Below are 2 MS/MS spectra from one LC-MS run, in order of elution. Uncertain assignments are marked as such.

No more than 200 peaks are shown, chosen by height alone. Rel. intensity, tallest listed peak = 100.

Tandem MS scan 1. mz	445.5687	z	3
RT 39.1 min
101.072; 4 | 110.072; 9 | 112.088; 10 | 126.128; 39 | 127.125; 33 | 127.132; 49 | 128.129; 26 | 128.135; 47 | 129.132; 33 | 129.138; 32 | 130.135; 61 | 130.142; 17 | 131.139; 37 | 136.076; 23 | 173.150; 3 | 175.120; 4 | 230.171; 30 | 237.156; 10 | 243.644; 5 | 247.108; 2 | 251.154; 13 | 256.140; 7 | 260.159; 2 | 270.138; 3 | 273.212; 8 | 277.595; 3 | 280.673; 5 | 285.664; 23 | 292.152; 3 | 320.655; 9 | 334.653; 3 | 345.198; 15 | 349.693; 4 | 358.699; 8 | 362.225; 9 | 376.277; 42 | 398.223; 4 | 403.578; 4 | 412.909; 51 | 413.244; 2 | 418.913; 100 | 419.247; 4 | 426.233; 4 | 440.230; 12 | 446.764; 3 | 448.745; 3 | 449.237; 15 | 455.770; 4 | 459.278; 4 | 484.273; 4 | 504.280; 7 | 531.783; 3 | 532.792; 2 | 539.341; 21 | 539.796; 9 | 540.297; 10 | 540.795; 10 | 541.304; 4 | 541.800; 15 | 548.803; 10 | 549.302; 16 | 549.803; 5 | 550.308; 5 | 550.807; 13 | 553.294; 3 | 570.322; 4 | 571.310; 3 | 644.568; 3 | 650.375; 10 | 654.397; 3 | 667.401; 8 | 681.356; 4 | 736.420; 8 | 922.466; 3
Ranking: not identified

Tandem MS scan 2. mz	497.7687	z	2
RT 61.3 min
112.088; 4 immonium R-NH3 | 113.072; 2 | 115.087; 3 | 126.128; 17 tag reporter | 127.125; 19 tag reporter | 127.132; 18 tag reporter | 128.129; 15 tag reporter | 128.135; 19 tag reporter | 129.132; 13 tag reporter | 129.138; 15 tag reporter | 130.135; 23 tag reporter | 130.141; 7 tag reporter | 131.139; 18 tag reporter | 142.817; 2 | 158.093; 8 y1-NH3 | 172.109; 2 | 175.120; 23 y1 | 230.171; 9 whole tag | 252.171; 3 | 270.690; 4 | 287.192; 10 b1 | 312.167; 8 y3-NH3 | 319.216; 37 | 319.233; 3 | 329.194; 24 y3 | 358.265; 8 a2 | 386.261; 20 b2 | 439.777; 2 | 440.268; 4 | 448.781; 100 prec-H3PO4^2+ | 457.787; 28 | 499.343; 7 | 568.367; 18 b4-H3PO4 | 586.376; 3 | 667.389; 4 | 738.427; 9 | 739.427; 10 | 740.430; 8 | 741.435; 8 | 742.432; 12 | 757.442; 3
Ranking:
1) (+229.16)-GVLS(+79.97)PGR (low)

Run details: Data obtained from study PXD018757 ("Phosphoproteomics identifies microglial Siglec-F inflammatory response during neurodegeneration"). The analysed material came from Mus musculus. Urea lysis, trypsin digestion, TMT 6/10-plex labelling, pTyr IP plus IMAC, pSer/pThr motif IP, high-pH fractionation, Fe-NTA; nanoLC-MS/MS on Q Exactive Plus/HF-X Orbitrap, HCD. Digestion: trypsin. Fragmented by HCD.